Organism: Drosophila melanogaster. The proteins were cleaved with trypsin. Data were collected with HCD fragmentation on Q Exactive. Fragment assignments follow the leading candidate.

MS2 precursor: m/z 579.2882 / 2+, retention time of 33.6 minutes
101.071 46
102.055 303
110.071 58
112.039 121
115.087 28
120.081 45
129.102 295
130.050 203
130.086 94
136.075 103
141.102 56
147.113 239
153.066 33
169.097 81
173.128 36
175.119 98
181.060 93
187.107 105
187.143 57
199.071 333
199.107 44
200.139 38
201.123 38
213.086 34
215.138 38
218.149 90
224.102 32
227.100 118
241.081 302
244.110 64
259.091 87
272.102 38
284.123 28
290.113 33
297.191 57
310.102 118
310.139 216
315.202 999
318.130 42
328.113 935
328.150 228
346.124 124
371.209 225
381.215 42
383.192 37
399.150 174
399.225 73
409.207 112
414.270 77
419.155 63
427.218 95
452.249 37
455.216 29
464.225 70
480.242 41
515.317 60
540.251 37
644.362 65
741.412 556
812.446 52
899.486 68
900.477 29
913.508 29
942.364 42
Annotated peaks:
147.113 y1+
218.149 y2+
315.202 y3+
414.270 y4+
515.317 y5+
644.362 y6+
741.412 y7+
371.209 y7++
812.446 y8+
899.486 y9+
130.050 b1+
259.091 b2+
346.124 b3+
129.102 y1-H2O+
130.086 y1-NH3+
200.139 y2-H2O+
201.123 y2-NH3+
297.191 y3-H2O+
241.081 b2-H2O+
328.113 b3-H2O+
399.150 b4-H2O+
102.055 a1+
318.130 a3+
141.102 internal AP-CO
169.097 internal AP
199.107 internal PE-CO
227.100 internal PE
310.139 internal PET-H2O
328.150 internal PET
427.218 internal PETV
Shortlist:
1. [Acetyl]-SESAPETVPAK [99%]
Mods: acetylation on the N-terminus; Chemical formula: C49H80N12O20; Precursor mass error: +0.6 ppm; Source protein: Coiled-coil domain-containing protein 86 (Dmel\CG14210, Q9VWF8); Organism: Drosophila melanogaster